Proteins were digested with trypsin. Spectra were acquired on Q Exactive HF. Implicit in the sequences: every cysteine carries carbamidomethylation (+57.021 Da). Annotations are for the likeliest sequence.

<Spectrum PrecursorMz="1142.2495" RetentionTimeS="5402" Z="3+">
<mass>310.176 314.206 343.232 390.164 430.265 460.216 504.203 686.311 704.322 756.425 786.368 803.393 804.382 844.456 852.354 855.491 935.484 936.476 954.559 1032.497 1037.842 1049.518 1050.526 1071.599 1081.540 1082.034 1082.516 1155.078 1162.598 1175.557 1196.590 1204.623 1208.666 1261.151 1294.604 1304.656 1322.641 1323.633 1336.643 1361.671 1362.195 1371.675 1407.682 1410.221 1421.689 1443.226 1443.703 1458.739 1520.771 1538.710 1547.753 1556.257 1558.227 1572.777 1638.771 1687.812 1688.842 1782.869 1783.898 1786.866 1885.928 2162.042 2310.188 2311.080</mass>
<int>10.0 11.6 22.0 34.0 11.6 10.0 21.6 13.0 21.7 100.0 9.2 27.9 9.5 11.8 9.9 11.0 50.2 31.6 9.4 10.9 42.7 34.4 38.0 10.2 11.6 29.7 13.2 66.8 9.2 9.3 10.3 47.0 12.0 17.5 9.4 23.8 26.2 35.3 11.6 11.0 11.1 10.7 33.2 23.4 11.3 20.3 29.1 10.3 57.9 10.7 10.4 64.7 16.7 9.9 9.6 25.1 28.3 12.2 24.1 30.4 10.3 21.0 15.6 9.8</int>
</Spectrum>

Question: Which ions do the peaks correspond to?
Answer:
314.206 b(3)
343.232 y(3)
390.164 internal-PEY
430.265 y(4)
504.203 internal-PEYN
704.322 internal-PEYNSL
756.425 y(7)-NH3
1037.842 y(27)³⁺
1071.599 y(10)
1081.540 y(19)²⁺
1082.034 y(19)²⁺ 13C
1155.078 y(20)²⁺
1204.623 y(21)²⁺
1208.666 y(11)
1261.151 y(22)²⁺
1304.656 y(23)²⁺
1361.671 y(24)²⁺
1443.226 y(25)²⁺
1458.739 y(13)
1547.753 y(27)-NH3²⁺
1556.257 y(27)²⁺
1572.777 y(14)
1687.812 y(15)
1786.866 y(16)
1885.928 y(17)
2162.042 y(19)

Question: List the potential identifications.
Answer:
- SLIPEYNSLVFFEVVDNSYHQVAEITSPVK (99%)